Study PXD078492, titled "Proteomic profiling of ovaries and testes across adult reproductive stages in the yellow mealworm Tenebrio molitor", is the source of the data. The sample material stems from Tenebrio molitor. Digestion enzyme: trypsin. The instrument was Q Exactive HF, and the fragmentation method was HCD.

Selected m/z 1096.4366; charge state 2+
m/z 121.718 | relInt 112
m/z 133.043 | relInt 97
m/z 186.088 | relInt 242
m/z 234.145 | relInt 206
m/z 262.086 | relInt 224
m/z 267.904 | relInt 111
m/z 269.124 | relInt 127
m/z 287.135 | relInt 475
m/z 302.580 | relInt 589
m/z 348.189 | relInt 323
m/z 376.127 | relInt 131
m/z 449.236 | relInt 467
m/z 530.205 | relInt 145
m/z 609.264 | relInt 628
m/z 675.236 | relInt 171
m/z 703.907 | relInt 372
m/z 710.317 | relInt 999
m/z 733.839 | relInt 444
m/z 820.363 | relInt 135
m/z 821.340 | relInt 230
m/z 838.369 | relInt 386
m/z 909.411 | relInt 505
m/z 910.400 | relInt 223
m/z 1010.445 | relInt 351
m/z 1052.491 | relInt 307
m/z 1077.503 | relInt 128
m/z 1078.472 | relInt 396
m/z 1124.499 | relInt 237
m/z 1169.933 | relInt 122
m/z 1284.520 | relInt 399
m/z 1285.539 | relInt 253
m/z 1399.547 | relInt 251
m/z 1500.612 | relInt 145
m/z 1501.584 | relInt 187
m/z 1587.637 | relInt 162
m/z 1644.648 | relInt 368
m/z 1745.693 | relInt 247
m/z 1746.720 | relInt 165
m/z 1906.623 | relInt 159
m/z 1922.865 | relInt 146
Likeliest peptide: ANTC(+57.02)TGSTDC(+57.02)NTAQTC(+57.02)TNSK (near certain)
Chemical formula: C80H134N28O38S3 | Theoretical neutral mass: 2190.8576 Da | Mass error: +0.5 ppm | Intensity explained: 67% | Cleavages seen: 17 of 19 | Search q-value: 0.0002 | Measured neutral mass: 2190.859 Da
Fragment ions:
133.043: Imm-C(cam)
186.088: b2
234.145: y2
262.086: internal TC(+57.02)
269.124: b3-H2O
287.135: b3
348.189: y3
376.127: internal NTC(+57.02)
449.236: y4
530.205: b5-H2O
609.264: y5
675.236: b7-NH3
710.317: y6
820.363: y7-H2O
821.340: y7-NH3
838.369: y7
909.411: y8
1010.445: y9
1124.499: y10
1284.520: y11
1399.547: y12
1500.612: y13
1587.637: y14
1644.648: y15
1745.693: y16